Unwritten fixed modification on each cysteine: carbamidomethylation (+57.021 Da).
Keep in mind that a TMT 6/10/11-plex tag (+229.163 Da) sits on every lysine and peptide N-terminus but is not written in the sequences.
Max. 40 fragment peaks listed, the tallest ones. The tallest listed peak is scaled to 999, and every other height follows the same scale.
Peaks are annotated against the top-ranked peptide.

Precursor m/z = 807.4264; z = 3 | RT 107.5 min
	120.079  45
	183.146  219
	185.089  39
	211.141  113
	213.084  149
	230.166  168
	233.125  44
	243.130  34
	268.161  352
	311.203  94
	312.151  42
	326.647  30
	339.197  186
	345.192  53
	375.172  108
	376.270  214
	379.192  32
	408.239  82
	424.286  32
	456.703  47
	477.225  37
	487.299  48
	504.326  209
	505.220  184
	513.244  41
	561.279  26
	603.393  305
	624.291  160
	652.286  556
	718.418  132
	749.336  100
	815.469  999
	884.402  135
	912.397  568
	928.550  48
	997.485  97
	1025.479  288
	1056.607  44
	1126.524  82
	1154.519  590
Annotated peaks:
376.270 y1 +K
504.326 y2 +Q
603.393 y3 +V
718.418 y4 +D
815.469 y5 +P
408.239 y5++
928.550 y6 +I
1056.607 y8 +GA
345.192 b1 +D
505.220 b2 +C
652.286 b3 +F
749.336 b4 +P
912.397 b5 +Y
1025.479 b6 +L
1154.519 b7 +E
487.299 y2-NH3
477.225 a2
624.291 a3
884.402 a5
997.485 a6
1126.524 a7
183.146 int(PL-CO)
185.089 int(PD-CO)
211.141 int(PL)
213.084 int(PD)
243.130 int(LE)
268.161 int(PLG)
312.151 int(PDV)
339.197 int(PLGA)
120.079 immonium F
230.166 tag ion
Proposed peptide: DCFPYLEPLGAIPDVQK
Match confidence: 0.99
Modified residues: only the fixed ones; Mass error: -11.9 ppm; Explained intensity: 93%; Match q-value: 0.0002; From protein: Inactive phospholipase C-like protein 1 (Plcl1, Q3USB7); Protein's organism: Mus musculus; Observed mass: 2419.257 Da; Stretches of unproven order: P8-L9, G10-A11

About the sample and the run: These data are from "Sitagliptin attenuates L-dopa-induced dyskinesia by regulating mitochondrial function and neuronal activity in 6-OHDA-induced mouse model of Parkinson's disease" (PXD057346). Biological source: Mus musculus. Sample conditions: run type: fraction series; material: striatum; mixed conditions: vehicle + L-dopa and sitagliptin + L-dopa; fraction: fraction 05. enzyme=trypsin. For these measurements the instrument was Orbitrap Exploris 240 and fragmentation was done by HCD.